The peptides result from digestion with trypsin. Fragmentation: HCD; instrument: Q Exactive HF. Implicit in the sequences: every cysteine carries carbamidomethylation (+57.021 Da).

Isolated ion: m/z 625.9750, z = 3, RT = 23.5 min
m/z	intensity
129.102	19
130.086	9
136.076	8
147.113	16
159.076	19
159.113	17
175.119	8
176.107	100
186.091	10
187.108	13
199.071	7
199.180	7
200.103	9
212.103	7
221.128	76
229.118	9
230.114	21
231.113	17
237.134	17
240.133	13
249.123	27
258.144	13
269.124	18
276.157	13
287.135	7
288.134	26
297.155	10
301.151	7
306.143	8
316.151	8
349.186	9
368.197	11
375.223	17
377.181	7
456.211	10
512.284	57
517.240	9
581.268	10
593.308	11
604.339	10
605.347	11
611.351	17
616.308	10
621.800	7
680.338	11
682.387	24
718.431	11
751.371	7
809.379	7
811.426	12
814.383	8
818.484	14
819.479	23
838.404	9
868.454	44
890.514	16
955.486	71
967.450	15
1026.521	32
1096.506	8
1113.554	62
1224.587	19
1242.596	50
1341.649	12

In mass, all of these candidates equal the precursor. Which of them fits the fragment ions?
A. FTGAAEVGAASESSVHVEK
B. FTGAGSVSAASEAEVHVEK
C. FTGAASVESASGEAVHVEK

The answer is FTGAASVESASGEAVHVEK, option C. The b and y ion matches total 8 for A, 9 for B and 16 for C.

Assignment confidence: 99%
Fragment annotation: 129.10 y1-18, 130.09 y1-17, 147.11 y1, 159.08 int. TG, 159.11 int. SV-28, 187.11 int. SV, 200.10 int. GAA, 212.10 int. TGA-18, 221.13 a2, 229.12 int. VE, 230.11 int. TGA, 231.11 b2-18, 237.13 int. VH, 249.12 b2, 258.14 y2-18, 276.16 y2, 287.14 int. GAAS, 288.13 b3-18, 301.15 int. TGAA, 306.14 b3, 316.15 int. SVE, 349.19 a4, 375.22 y3, 377.18 b4, 512.28 y4, 517.24 b6-18, 611.35 y5, 616.31 b7-18, 621.80 y12^2+, 682.39 y6, 811.43 y7, 868.45 y8, 955.49 y9, 1026.52 y10, 1113.55 y11, 1224.59 y12-18, 1242.60 y12